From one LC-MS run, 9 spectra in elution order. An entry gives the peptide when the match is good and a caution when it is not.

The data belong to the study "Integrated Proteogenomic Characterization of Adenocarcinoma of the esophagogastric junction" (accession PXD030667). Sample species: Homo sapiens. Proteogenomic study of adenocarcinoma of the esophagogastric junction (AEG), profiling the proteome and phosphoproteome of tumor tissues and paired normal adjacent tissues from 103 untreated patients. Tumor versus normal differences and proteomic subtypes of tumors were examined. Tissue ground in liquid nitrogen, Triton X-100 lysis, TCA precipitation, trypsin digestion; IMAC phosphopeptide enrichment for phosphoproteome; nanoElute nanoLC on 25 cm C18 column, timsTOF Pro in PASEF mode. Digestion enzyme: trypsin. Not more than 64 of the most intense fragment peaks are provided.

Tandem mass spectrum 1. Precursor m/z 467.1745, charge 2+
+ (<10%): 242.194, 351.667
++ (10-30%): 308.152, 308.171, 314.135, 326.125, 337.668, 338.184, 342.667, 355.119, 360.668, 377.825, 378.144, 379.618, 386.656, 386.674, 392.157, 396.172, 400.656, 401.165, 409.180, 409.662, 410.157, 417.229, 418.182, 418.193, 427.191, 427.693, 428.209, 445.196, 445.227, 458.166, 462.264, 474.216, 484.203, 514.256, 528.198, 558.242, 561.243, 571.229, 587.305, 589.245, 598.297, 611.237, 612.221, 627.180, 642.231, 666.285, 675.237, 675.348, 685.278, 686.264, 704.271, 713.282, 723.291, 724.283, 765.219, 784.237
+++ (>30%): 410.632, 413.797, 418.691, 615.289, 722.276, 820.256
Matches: {"IGHHS[Phospho]TSD": "75%", "IGHHST[Phospho]SD": "15%", "IGHHSTS[Phospho]D": "5%"}
These differ only in where the modification sits.
Annotation for the leading candidate:
ion	m/z
y7+	820.256
y7++	410.632
b3+ +IGH	308.171
b4+ +H	445.227
b5+ +S[Phospho]	612.221
b6+ +T	713.282
b7++ +S	400.656
y5-H3PO4+	528.198
y7-H3PO4+	722.276
b5-H3PO4+	514.256
b6-H3PO4+	615.289
b6-H3PO4++	308.152
b7-H3PO4++	351.667
a6+	685.278
p-H3PO4++	418.193
p-H2O++	458.166

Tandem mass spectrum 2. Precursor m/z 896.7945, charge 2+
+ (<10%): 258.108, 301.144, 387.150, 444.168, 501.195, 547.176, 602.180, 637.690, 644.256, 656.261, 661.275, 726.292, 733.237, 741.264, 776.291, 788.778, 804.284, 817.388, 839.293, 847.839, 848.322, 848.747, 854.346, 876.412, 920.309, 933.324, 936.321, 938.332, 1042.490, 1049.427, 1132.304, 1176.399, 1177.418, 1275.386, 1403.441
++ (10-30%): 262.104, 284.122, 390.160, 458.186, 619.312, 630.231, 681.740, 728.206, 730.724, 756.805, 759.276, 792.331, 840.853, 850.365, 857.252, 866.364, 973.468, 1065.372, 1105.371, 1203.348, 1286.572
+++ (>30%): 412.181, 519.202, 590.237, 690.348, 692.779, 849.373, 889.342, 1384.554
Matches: {"T[Phospho]SDSAGEEC[Carbamidomethyl]DAAEGAEN": "60%", "TSDS[Phospho]AGEEC[Carbamidomethyl]DAAEGAEN": "25%", "TS[Phospho]DSAGEEC[Carbamidomethyl]DAAEGAEN": "10%"}
These differ only in where the modification sits.
Annotation for the leading candidate:
ion	m/z
y2+ +EN	262.104
y4+ +GA	390.160
y5+ +E	519.202
y6+ +A	590.237
y7+ +A	661.275
y8+ +D	776.291
y9+ +C[Carbamidomethyl]	936.321
y10+ +E	1065.372
b7+	728.206
b8+ +E	857.252
b10+ +C[Carbamidomethyl]D	1132.304
b11+ +A	1203.348
b13+ +AE	1403.441
y7-NH3+	644.256
b5-H3PO4+	444.168
b6-H3PO4+	501.195
b7-H3PO4+	630.231
b8-H3PO4+	759.276
b11-H3PO4+	1105.371
b12-H3PO4+	1176.399
internal AGE	258.108
internal AGEE	387.150

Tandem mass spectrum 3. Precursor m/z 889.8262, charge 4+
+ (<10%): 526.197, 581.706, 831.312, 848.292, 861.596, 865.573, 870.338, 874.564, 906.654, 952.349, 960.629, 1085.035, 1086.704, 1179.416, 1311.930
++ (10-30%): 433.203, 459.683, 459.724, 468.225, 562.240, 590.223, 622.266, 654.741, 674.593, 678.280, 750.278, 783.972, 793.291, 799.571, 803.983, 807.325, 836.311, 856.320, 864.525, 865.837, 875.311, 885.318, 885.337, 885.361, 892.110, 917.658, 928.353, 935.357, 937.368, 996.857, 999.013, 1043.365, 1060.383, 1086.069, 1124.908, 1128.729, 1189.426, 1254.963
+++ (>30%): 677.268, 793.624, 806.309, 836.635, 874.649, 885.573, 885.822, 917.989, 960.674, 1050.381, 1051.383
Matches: no peptide assigned

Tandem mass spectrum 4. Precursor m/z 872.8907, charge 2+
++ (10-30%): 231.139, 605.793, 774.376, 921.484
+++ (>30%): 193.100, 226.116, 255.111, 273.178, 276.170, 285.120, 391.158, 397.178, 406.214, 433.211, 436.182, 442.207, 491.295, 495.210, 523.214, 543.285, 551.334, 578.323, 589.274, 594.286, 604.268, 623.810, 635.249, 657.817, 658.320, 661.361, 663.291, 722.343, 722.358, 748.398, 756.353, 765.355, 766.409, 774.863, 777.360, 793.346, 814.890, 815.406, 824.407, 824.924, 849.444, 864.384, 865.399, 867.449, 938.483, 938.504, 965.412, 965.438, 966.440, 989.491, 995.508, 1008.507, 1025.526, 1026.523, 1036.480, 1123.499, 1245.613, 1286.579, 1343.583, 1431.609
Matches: {"VSGASGYSATSTSS[Phospho]FKK": "75%", "VSGASGYSATSTS[Phospho]SFKK": "20%"}
These differ only in where the modification sits.
Annotation for the leading candidate:
ion	m/z
y4+	589.274
y6+ +TS	777.360
y7+ +S	864.384
y8+ +T	965.438
y9+ +A	1036.480
y10+ +S	1123.499
y11+ +Y	1286.579
y12+ +G	1343.583
y4-H3PO4+	491.295
y5-H3PO4+	578.323
y7-H3PO4+	766.409
y8-H3PO4+	867.449
y9-H3PO4+	938.504
y10-H3PO4+	1025.526
y12-H3PO4+	1245.613
y12-H2O++	663.291
y16-H3PO4++	774.376
b3-H2O+	226.116
b7-H2O+	604.268
y10-H3PO4+ 13C	1026.523

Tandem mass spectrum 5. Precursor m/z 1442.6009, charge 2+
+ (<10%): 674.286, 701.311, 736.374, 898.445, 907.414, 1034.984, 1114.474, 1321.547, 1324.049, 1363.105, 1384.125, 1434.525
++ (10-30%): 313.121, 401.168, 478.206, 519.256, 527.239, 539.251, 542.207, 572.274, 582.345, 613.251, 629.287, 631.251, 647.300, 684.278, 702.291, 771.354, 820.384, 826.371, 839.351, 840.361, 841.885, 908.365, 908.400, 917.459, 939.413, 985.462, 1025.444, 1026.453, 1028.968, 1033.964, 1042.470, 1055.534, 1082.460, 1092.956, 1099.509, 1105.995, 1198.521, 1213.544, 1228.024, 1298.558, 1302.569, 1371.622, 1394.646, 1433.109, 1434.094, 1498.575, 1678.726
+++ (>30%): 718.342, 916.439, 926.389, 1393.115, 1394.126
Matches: {"AETEEAAHSVSQEMSVNS[Phospho]PTAQESQR via the M+1 peak": "90%"}
Annotation:
ion	m/z
y4+	519.256
y5+ +Q	647.300
y6+ +A	718.342
y8+ +PT	916.439
b6+	631.251
b7+ +A	702.291
b8+ +H	839.351
b9+ +S	926.389
b10+ +V	1025.444
y5-H2O+	629.287
y6-NH3+	701.311
y8-H2O+	898.445
y9-H3PO4+	985.462
y10-H3PO4+	1099.509
y19-H3PO4++	1042.470
y19-H2O++	1082.460
b5-H2O+	542.207
b6-H2O+	613.251
b7-H2O+	684.278
b9-H2O+	908.365
b23-H3PO4++	1198.521
p-H3PO4++	1393.115
p-H2O++	1433.109
internal PTAQE	527.239
b8+ 13C	840.361
b10+ 13C	1026.453

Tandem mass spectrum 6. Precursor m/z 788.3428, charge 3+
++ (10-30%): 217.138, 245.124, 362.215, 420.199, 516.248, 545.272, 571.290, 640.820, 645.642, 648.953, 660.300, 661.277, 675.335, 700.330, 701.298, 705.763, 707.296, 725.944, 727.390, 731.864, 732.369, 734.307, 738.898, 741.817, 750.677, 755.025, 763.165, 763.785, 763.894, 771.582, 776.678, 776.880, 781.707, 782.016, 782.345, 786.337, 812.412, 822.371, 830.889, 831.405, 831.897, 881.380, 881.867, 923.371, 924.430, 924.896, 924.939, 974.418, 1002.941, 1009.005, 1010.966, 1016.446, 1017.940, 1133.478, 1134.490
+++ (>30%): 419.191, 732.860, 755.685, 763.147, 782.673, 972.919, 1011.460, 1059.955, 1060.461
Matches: {"PFSSPSMS[Phospho]PSHGMNIHNLASGK": "85%"}
Annotation:
ion	m/z
y11++	571.290
y14++ +PSH	731.864
y18++	972.919
y19++ +S	1016.446
y20++ +S	1059.955
y21++ +F	1133.478
b2+ +PF	245.124
b4+ +SS	419.191
b5+ +P	516.248
b7+ +SM	734.307
b13++	705.763
y16-H3PO4++	831.897
y20-H3PO4++	1010.966
a2+	217.138
p-H3PO4+++	755.685
p-H2O+++	782.345
p-NH3+++	782.673
y14++ 13C	732.369
y20-H3PO4++ 13C	1011.460
y20++ 13C	1060.461

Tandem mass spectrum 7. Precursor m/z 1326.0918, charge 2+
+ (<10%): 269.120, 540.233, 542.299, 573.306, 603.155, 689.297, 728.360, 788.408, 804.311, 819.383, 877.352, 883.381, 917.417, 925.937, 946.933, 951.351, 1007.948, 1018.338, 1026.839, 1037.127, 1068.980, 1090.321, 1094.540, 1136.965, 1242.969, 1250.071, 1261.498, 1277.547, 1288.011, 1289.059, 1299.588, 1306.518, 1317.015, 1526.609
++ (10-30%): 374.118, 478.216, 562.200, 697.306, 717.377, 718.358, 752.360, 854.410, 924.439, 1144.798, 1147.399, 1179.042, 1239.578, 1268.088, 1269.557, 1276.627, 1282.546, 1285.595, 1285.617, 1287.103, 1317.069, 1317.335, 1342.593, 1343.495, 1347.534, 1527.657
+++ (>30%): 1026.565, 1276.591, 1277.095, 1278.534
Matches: {"ASSIPAAGTEPAADHT[Phospho]LGNSSGHYIF": "35%", "GPPDFS[Phospho]SDEEREPTPVLGSGAAAAGR via the M+1 peak": "20%", "ASSIPAAGTEPAADHTLGNSS[Phospho]GHYIF": "5%"}
Annotation for the leading candidate:
ion	m/z
y8+	924.439
y10+ +LG	1094.540
y13+ +DHT[Phospho]	1527.657
b14+	1239.578
p-H3PO4++	1277.095
p-H2O++	1317.069

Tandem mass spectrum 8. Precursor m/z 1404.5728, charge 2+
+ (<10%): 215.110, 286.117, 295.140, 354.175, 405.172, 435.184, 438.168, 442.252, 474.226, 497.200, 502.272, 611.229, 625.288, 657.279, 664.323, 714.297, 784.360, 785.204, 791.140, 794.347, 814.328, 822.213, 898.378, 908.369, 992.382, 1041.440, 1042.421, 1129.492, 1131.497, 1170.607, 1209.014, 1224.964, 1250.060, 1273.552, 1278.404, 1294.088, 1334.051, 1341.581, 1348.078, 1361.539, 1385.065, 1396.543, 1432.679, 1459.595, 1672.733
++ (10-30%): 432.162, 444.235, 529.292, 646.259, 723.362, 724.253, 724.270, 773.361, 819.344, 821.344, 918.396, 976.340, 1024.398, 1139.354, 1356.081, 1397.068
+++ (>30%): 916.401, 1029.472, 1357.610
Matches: {"S[Phospho]PLGGGSSGEDDPLGEEDLPSEEDSPR": "70%", "SPLGGGS[Phospho]SGEDDPLGEEDLPSEEDSPR": "10%", "SPLGGGSS[Phospho]GEDDPLGEEDLPSEEDSPR": "10%"}
These differ only in where the modification sits.
Annotation for the leading candidate:
ion	m/z
y4+	474.226
y7+ +SEE	819.344
y8+ +P	916.401
y9+ +L	1029.472
y11+ +ED	1273.552
y13+ +GE	1459.595
y6-H2O+	714.297
y8-H2O+	898.378
b8-H3PO4+	625.288

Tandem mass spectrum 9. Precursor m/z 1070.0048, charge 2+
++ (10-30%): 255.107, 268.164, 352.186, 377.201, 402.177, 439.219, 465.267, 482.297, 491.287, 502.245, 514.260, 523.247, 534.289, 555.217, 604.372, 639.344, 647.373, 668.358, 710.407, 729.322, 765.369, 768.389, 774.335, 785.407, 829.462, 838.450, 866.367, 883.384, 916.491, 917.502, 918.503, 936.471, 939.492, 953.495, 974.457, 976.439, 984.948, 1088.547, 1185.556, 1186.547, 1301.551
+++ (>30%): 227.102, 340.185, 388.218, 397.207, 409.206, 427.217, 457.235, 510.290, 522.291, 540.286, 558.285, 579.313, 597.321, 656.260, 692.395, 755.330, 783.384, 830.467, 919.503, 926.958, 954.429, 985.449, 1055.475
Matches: {"GLPTIDIDDLKS[Phospho]NTEYHK": "45%", "GLPTIDIDDLKSNT[Phospho]EYHK": "10%", "GLPTIDIDDLKSNTEY[Phospho]HK": "5%"}
These differ only in where the modification sits.
Annotation for the leading candidate:
ion	m/z
y16++	984.948
b3+ +GLP	268.164
b5+ +TI	482.297
b6+ +D	597.321
b7+ +I	710.407
y6-NH3+	774.335
y16-NH3++	976.439
b6-H2O+	579.313
b7-H2O+	692.395
y16++ 13C	985.449